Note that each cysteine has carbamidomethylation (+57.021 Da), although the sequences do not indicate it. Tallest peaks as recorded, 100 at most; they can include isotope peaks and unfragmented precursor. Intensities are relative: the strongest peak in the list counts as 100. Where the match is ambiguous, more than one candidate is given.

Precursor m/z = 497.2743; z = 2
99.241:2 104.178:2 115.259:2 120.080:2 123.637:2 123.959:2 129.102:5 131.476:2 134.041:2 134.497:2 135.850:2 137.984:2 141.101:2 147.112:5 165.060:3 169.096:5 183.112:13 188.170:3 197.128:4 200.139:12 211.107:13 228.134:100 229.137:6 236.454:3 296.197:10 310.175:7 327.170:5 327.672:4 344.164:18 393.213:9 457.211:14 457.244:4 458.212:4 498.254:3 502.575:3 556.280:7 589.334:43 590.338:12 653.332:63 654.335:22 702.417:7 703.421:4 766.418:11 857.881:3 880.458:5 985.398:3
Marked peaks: 147.112 -> y1, 310.175 -> y2, 457.211 -> y3, 556.280 -> y4, 653.332 -> y5, 327.170 -> y5^2, 766.418 -> y6, 880.458 -> y7, 228.134 -> b2, 129.102 -> y1-H2O, 393.213 -> y3-CH4SO, 589.334 -> y5-CH4SO, 702.417 -> y6-CH4SO, 211.107 -> b2-NH3, 200.139 -> a2, 197.128 -> internal-PV, 344.164 -> internal-PVM[Oxidation], 457.244 -> internal-IPVM[Oxidation], 229.137 -> b2 isotope, 327.672 -> y5^2 isotope, 458.212 -> y3 isotope, 590.338 -> y5-CH4SO isotope, 654.335 -> y5 isotope, 703.421 -> y6-CH4SO isotope
Best match: LNIPVM[Oxidation]YK
Confidence in the match: near certain
Competing matches: none close
Modifications: oxidation on M6
Calculated mass: 992.5365 Da
Mass error: -2.5 ppm
Matched intensity: 84%
Cleavages seen: 7 of 7
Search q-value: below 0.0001
Species: Flavobacterium johnsoniae
Observed mass: 992.534 Da

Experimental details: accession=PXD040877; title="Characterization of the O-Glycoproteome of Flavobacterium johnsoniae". Organism(s): Flavobacterium johnsoniae UW101. Sample conditions: strain: UW101; extract: SDS-PAGE gel bands, trypsin digest. The digest was prepared with trypsin. MS used: Orbitrap Fusion Lumos.